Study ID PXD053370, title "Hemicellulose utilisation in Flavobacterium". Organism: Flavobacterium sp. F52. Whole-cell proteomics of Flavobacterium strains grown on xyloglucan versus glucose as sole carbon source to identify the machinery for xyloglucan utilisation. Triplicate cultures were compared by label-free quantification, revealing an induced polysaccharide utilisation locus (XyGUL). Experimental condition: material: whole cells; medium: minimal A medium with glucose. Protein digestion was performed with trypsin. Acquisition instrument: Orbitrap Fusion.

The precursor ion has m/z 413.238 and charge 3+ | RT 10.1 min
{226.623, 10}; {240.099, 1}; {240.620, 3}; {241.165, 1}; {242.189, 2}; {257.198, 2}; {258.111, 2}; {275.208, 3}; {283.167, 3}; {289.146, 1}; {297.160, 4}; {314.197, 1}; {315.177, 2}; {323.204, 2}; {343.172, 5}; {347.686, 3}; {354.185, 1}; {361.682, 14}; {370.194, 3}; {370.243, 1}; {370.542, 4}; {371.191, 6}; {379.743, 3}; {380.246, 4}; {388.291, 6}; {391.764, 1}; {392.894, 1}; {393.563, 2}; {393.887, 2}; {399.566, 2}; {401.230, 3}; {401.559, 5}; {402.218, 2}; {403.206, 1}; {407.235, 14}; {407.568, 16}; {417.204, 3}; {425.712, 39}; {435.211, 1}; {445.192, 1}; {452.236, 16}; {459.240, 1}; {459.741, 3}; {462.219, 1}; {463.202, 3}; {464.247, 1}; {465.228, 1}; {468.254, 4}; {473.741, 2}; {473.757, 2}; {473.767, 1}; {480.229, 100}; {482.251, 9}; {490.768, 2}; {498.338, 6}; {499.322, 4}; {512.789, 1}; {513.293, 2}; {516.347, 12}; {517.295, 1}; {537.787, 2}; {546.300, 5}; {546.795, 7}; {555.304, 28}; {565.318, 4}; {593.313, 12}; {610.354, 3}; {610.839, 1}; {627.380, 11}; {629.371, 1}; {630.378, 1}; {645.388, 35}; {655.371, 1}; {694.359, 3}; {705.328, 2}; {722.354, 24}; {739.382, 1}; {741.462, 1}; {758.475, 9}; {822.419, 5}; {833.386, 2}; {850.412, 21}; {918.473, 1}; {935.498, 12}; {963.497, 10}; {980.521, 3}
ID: GREHIEQLKK
Est. probability: 99%
Modifications: none; Molecular formula: C53H92N18O16; Backbone bonds with an ion: 8 of 9; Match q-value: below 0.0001; Residues whose order the peaks leave open: G1-R2
Matched peaks: 240.620 b(4) 2+, 257.198 y(2)-H2O, 275.208 y(2), 297.160 b(5) 2+, 314.197 y(5)-H2O 2+, 315.177 a(3), 323.204 y(5) 2+, 343.172 b(3), 361.682 b(6) 2+, 370.243 internal QLK, 371.191 internal IEQ, 379.743 y(6) 2+, 388.291 y(3), 407.235 parent-H2O 3+, 407.568 parent-NH3 3+, 417.204 b(7)-NH3 2+, 425.712 b(7) 2+, 452.236 a(4), 462.219 b(4)-H2O, 463.202 b(4)-NH3, 473.741 b(8)-NH3 2+, 480.229 b(4), 482.251 b(8) 2+, 498.338 y(4)-H2O, 499.322 y(4)-NH3, 512.789 y(8) 2+, 516.347 y(4), 537.787 b(9)-NH3 2+, 546.300 b(9) 2+, 565.318 a(5), 593.313 b(5), 627.380 y(5)-H2O, 645.388 y(5), 694.359 a(6), 705.328 b(6)-NH3, 722.354 b(6), 758.475 y(6), 822.419 a(7), 833.386 b(7)-NH3, 850.412 b(7), 935.498 a(8), 963.497 b(8)